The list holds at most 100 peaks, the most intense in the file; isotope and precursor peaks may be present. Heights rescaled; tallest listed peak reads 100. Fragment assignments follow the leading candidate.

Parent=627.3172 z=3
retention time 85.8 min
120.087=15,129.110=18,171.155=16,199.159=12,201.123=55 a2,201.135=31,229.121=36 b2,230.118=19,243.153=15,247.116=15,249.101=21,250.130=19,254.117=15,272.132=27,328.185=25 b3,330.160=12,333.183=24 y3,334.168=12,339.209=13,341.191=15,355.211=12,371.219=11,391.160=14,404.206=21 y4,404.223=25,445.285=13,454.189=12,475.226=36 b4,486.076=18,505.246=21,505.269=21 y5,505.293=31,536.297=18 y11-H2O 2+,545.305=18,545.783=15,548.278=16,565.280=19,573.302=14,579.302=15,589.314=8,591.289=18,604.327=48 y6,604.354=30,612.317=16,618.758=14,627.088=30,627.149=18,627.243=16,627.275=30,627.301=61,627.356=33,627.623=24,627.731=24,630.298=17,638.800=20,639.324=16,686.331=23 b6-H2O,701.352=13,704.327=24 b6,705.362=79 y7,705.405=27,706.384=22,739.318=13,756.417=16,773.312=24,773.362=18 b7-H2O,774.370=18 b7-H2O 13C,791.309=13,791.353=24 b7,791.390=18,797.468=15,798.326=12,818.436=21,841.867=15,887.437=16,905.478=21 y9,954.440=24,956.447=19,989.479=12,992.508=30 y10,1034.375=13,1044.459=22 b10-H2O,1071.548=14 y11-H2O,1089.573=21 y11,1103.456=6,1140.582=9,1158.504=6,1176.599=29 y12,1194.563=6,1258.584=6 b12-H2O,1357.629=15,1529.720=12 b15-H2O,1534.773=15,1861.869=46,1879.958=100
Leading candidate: DIVM[Oxidation]TQSPSSLTVTAGEK
P(correct): 99%
Modified residues: oxidation on M4
Molecular formula: C78H134N20O31S
Mass error: +2.8 ppm
Bonds covered: 12 of 17
Source protein: Immunoglobulin kappa variable 8-19 (Igkv8-19, A0A0G2JFN8)
Residues: 21-38
Order not shown by the fragments: D1-I2, T5-Q6, S10-L11, G16-K18

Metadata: The origin of the sample is Mus musculus. Protease used: trypsin. Spectra from TripleTOF 5600.